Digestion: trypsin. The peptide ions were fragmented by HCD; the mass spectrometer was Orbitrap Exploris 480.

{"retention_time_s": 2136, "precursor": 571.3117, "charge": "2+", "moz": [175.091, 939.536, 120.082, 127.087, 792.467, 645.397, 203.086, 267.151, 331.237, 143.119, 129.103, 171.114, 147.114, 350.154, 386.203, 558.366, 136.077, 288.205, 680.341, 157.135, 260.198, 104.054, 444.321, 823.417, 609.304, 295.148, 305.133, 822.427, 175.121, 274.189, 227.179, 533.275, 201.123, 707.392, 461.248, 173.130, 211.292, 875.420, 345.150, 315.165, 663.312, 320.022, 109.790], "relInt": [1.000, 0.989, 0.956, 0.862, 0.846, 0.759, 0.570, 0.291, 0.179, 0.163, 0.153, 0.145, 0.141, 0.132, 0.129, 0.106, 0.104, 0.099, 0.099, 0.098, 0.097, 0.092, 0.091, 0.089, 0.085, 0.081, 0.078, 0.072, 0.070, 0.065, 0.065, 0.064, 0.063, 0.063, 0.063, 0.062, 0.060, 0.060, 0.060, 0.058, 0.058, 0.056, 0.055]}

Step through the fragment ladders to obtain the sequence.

The neutral mass is 1140.609 Da for the 2+ precursor at m/z 571.3117.

Reading the y ions from the C-terminus, with water plus a proton (19.018) as the start:
y1 147.114: +128.096 = K
y2 260.198: +113.084 = L/I
y3 331.237: +71.039 = A
y4 444.321: +113.084 = L/I
y5 558.366: +114.045 = N
y6 645.397: +87.031 = S
y7 792.467: +147.070 = F
y8 939.536: +147.069 = F
Between the last y ion and the whole peptide (MH+): 202.08 = tentatively A + M, or C + V, or T + T, order unknown

From a start of one proton (1.007), the b ions read from the N-terminal end:
b2 203.086: +202.079 = tentatively A + M, or C + V, or D + S, or T + T, order unknown
b3 350.154: +147.068 = F

So far the sequence reads [gap 202.079]FFSNLALK, with masses in place of the unread parts. Any L could be I.

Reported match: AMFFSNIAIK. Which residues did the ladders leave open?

202.079 = AM (calculated 202.078)
Total: 1140.600 Da calculated, 1140.609 Da from the precursor.

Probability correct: 0.99
Peaks accounted for:
mz,ion
147.114,y1
260.198,y2
331.237,y3
444.321,y4
558.366,y5
645.397,y6
792.467,y7
939.536,y8
203.086,b2
350.154,b3
129.103,y1-18
175.091,a2
267.151,int FF-28
295.148,int FF
104.054,imm(M)
120.082,imm(F)